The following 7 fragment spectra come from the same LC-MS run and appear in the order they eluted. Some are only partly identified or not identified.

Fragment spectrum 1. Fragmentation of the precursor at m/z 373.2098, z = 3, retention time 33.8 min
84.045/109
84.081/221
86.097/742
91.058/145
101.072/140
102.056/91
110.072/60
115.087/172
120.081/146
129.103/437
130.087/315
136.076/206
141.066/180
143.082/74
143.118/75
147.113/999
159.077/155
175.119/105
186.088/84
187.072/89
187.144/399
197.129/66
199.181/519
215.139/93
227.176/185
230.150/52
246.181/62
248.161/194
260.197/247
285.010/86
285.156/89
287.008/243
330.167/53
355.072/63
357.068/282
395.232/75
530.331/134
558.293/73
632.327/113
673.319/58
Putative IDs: unidentified

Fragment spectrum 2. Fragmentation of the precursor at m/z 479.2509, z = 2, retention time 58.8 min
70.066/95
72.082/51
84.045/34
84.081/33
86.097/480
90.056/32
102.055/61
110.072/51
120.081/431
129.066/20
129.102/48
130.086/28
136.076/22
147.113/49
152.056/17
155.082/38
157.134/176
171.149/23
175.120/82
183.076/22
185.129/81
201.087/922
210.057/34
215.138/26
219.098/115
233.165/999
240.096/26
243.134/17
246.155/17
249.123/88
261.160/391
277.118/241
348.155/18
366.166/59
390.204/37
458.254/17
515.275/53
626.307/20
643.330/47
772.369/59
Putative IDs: no reliable match

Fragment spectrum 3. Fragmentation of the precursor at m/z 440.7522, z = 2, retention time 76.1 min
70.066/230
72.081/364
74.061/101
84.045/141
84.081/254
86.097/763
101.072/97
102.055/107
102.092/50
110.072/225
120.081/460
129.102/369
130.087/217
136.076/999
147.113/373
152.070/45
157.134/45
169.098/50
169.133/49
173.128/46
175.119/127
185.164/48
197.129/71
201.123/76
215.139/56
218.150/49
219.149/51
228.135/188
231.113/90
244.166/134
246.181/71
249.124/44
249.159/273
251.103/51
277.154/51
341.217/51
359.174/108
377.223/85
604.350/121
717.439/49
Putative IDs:
1. YLVQMVK (85%)
2. other (15%)
Precursor mass error: +1.2 ppm
Bond coverage: 5 of 6
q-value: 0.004
Assigned peaks:
70.066/230 = none
72.081/364 = Imm-V
74.061/101 = none
84.045/141 = Imm-Q-NH3
84.081/254 = Imm-K-NH3
86.097/763 = Imm-L/I
101.072/97 = Imm-Q
102.055/107 = none
102.092/50 = none
110.072/225 = none
120.081/460 = none
129.102/369 = y1-H2O+
130.087/217 = y1-NH3+
136.076/999 = Imm-Y
147.113/373 = y1+
152.070/45 = none
157.134/45 = none
169.098/50 = none
169.133/49 = none
173.128/46 = none
175.119/127 = none
185.164/48 = none
197.129/71 = none
201.123/76 = none
215.139/56 = none
218.150/49 = none
219.149/51 = none
228.135/188 = VQ internal
231.113/90 = none
244.166/134 = none
246.181/71 = y2+
249.124/44 = none
249.159/273 = a2+
251.103/51 = none
277.154/51 = b2+
341.217/51 = LVQ internal
359.174/108 = VQM internal
377.223/85 = y3+
604.350/121 = y5+
717.439/49 = y6+

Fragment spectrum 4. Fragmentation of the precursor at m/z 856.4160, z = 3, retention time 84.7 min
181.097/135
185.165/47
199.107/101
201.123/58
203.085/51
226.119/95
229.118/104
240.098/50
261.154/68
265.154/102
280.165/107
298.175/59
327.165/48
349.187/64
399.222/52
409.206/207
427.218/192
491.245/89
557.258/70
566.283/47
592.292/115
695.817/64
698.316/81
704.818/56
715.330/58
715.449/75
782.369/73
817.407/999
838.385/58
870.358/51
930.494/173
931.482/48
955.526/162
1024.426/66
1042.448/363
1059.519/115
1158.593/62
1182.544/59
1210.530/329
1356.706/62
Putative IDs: unassigned
Seems to contain ions of: GSGISESHDTAPAPTVEIPQTTEGGK (3+, m/z 856.08): 261.154 = y3+; 491.245 = y5+; 592.292 = y6+; 817.407 = y8+; 870.358 = b9+; 930.494 = y9+; 1042.448 = b11+; 1158.593 = y11+; 1210.530 = b13+; 1356.706 = y13+

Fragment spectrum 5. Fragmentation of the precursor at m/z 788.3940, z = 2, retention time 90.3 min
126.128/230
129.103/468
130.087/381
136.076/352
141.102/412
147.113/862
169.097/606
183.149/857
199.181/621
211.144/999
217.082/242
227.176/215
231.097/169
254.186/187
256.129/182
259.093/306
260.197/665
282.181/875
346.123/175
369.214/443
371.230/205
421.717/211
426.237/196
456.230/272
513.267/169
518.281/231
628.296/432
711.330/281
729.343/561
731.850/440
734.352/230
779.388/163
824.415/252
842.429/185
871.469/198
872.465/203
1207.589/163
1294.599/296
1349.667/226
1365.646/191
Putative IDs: no confident match

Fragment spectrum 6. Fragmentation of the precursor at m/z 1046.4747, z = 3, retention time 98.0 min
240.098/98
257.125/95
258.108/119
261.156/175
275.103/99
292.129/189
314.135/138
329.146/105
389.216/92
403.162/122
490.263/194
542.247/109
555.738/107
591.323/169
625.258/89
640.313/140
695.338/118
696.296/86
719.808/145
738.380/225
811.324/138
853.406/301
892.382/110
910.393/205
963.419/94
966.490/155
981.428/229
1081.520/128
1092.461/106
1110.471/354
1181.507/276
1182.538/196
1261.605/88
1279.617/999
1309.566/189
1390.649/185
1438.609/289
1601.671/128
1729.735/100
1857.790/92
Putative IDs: no confident match
Seems to contain ions of: EETGAHADVAEAQEYQQPTDIDFTTQGGK (3+, m/z 1046.14): 261.156 = y3+; 389.216 = y4+; 490.263 = y5+; 625.258 = b6+; 696.296 = b7+; 738.380 = y7+; 811.324 = b8+; 853.406 = y8+; 910.393 = b9+; 966.490 = y9+; 981.428 = b10+; 1081.520 = y10+; 1110.471 = b11+; 1181.507 = b12+; 1279.617 = y12+; 1309.566 = b13+; 1438.609 = b14+; 1601.671 = b15+; 1729.735 = b16+; 1857.790 = b17+

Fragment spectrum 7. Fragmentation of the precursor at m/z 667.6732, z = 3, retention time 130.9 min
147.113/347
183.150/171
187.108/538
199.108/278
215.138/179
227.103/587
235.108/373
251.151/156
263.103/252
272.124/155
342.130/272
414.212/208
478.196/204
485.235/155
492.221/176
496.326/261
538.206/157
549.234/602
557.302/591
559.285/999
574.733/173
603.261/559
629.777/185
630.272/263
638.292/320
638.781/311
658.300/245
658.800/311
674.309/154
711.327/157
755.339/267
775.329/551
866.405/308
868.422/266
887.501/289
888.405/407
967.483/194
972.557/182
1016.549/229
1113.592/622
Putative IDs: unknown

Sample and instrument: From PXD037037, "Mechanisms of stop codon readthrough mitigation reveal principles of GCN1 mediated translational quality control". The study covers Caenorhabditis elegans and Homo sapiens. enzyme=trypsin. Instrument: Q Exactive HF; fragmentation: HCD.